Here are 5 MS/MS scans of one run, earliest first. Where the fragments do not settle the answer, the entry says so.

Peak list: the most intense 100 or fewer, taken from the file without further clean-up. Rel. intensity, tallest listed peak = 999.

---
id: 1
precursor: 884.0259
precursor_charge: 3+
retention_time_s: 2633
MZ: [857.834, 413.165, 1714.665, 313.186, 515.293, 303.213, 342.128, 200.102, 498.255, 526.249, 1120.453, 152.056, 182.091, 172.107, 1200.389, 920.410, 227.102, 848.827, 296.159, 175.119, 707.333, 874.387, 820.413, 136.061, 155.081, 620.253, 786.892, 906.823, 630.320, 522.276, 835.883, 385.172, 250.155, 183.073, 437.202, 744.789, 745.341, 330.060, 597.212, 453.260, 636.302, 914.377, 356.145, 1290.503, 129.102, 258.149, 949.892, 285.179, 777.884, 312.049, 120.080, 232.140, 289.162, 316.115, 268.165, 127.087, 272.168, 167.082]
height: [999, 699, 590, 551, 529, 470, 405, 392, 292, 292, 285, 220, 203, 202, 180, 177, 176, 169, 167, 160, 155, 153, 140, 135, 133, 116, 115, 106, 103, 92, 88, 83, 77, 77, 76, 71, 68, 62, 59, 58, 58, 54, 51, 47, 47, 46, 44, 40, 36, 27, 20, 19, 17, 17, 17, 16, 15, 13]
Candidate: QAIPEDAIPEES[+79.9663]GDEDEDDPDKR [0.99]
Precursor mass error: -1.7 ppm | Share of listed intensity explained: 75%
Peak labels:
- y1, 175.119
- y2, 303.213
- y4, 515.293
- y4++, 258.149
- y5, 630.320
- y6, 745.341
- y7, 874.387
- y11, 1290.503
- y15++, 906.823
- b2, 200.102
- b3, 313.186
- y13-H3PO4++, 744.789
- y15-H3PO4, 1714.665
- y15-H3PO4++, 857.834
- y16-H3PO4++, 914.377
- y17-H3PO4++, 949.892
- y20-H3PO4++, 1120.453
- b2-H2O, 182.091
- b2-NH3, 183.073
- b3-NH3, 296.159
- b6-H2O, 636.302
- b7-H2O, 707.333
- b8-H2O, 820.413
- a2, 172.107
- internal PE, 227.102
- internal EDA, 316.115
- internal PED, 342.128
- internal PEE, 356.145
- internal PEDA, 413.165
- internal PEDAI, 526.249

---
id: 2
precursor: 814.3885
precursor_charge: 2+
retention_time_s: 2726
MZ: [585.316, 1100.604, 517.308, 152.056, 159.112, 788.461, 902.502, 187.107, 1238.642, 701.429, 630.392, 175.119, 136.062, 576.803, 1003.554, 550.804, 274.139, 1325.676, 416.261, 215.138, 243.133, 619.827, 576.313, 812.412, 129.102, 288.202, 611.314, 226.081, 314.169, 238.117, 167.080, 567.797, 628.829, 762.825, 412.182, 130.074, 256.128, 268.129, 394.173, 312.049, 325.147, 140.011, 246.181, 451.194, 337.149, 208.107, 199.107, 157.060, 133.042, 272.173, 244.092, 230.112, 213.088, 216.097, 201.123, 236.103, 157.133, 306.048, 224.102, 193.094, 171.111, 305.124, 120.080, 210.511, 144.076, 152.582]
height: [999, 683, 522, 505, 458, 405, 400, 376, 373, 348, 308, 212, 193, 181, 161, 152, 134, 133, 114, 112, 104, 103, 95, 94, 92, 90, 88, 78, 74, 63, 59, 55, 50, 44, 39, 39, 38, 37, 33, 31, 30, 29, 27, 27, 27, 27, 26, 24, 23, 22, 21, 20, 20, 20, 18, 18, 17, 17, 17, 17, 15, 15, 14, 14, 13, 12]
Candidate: SVSSS[+79.9663]PTNSAITQLR [0.95]
Precursor mass error: +0.6 ppm | Share of listed intensity explained: 66%
Peak labels:
- y1, 175.119
- y2, 288.202
- y3, 416.261
- y4, 517.308
- y5, 630.392
- y6, 701.429
- y7, 788.461
- y8, 902.502
- y9, 1003.554
- y10, 1100.604
- y10++, 550.804
- b2, 187.107
- b3, 274.139
- y11-H3PO4++, 585.316
- y12-H3PO4++, 628.829
- b3-H2O, 256.128
- a2, 159.112
- internal PT-CO, 171.111
- internal PT, 199.107
- internal IT, 215.138
- internal TN, 216.097
- internal TQ, 230.112

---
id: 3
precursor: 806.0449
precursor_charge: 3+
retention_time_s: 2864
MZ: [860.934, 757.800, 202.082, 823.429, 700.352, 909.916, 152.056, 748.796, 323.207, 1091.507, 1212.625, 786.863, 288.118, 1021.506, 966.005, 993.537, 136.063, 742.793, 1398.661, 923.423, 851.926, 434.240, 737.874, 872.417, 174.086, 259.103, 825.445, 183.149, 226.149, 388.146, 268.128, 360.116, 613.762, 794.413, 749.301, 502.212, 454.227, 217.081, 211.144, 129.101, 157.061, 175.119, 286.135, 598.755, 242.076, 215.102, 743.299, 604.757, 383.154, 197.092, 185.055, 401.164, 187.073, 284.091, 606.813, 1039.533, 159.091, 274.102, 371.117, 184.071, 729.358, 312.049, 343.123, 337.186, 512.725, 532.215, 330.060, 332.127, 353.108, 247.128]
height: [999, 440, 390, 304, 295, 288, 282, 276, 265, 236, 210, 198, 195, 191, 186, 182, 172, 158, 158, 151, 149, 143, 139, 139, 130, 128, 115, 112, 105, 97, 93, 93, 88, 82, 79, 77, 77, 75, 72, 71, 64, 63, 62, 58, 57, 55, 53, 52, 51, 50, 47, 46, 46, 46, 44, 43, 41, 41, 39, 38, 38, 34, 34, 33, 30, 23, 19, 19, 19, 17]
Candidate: NSGEPLPPKPGPGS[+79.9663]PSHPGALDLD [0.85]; something else [0.15]
Precursor mass error: +0.9 ppm | Share of listed intensity explained: 39%
Peak labels:
- y2, 247.128
- y7, 700.352
- y10, 1021.506
- y18++, 909.916
- b2, 202.082
- b3, 259.103
- b4, 388.146
- y15-H3PO4, 1398.661
- y18-H3PO4++, 860.934
- y20-H3PO4++, 966.005
- b2-H2O, 184.071
- b2-NH3, 185.055
- b3-NH3, 242.076
- b4-NH3, 371.117
- a2, 174.086
- internal SGE, 274.102
- internal PPK, 323.207
- internal PGALD, 454.227

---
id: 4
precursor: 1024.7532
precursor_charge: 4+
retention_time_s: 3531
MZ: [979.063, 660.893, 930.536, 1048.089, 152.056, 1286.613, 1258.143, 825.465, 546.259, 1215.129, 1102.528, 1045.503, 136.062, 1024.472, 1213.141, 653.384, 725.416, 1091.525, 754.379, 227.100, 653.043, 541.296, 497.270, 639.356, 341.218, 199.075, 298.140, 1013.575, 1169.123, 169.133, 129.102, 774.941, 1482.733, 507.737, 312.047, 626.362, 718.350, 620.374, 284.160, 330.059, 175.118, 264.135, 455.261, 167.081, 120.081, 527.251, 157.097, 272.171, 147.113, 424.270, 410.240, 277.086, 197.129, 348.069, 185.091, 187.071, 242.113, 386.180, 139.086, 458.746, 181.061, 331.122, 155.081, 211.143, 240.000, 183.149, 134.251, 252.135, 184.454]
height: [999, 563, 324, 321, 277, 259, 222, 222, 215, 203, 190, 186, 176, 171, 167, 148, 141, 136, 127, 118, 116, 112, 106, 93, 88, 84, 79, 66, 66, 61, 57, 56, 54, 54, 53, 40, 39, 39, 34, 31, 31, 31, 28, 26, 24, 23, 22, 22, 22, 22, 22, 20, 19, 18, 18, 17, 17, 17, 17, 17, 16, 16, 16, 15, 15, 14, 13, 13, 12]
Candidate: RGPLSQN[+0.9840]GS[+79.9663]FGPSPVSGGEC[+57.0215]SPPLTVEPPVRPLSATLNR [0.80]; RGPLSQNGSFGPSPVSGGEC[+57.0215]S[+79.9663]PPLTVEPPVRPLSATLNR with an M+1 precursor [0.10]
Peak labels, taking the likeliest candidate:
- y1, 175.118
- y12++, 660.893
- y13++, 725.416
- y14++, 774.941
- y15++, 825.465
- y17++, 930.536
- y18++, 979.063
- y18+++, 653.043
- b4, 424.270
- b6, 639.356
- b7, 754.379
- y19-H2O++, 1013.575
- y23-H2O++, 1215.129
- internal GP, 155.081
- internal PS-CO, 157.097
- internal PS-H2O, 167.081
- internal PV-CO, 169.133
- internal PL-CO, 183.149
- internal PS, 185.091
- internal GE, 187.071
- internal PV, 197.129
- internal PL, 211.143
- internal EP, 227.100
- internal GPS, 242.113
- internal SPV, 284.160
- internal SQN[+0.9840], 331.122
- immonium F, 120.081

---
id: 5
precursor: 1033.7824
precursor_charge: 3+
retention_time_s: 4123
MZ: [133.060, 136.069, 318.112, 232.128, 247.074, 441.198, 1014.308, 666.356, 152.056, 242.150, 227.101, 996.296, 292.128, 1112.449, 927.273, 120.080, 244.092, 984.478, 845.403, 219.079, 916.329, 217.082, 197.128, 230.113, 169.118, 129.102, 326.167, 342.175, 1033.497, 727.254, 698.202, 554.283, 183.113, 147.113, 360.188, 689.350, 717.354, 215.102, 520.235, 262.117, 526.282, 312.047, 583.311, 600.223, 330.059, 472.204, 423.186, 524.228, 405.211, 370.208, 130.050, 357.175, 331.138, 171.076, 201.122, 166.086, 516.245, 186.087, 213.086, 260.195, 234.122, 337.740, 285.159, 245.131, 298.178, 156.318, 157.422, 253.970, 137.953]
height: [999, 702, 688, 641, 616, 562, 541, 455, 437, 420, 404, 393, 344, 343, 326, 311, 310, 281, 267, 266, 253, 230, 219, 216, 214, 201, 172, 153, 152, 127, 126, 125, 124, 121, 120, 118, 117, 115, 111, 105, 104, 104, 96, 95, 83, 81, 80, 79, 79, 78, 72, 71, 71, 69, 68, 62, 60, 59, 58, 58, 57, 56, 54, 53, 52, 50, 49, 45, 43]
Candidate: KGS[+79.9663]DDDGGDSPVQDIDTPEVDLYQLQVN [0.90]
Precursor mass error: +0.4 ppm | Share of listed intensity explained: 36%
Peak labels:
- y1, 133.060
- y2, 232.128
- y3, 360.188
- b6, 698.202
- b9, 927.273
- b10, 1014.308
- b14++, 727.254
- y2-NH3, 215.102
- y3-H2O, 342.175
- b6-H3PO4, 600.223
- b10-H3PO4, 916.329
- b10-H2O, 996.296
- b12-H3PO4, 1112.449
- internal QDI, 357.175
- internal QLQ, 370.208
- internal LYQ, 405.211
- internal PEVD, 441.198
- internal QDID, 472.204
- internal PEVDL, 554.283

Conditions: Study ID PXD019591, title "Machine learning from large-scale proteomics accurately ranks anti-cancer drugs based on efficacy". Sample: Homo sapiens. Recorded for this sample: material: cancer cell line. Proteolytic enzyme: trypsin. The peptides were measured on Q Exactive Plus.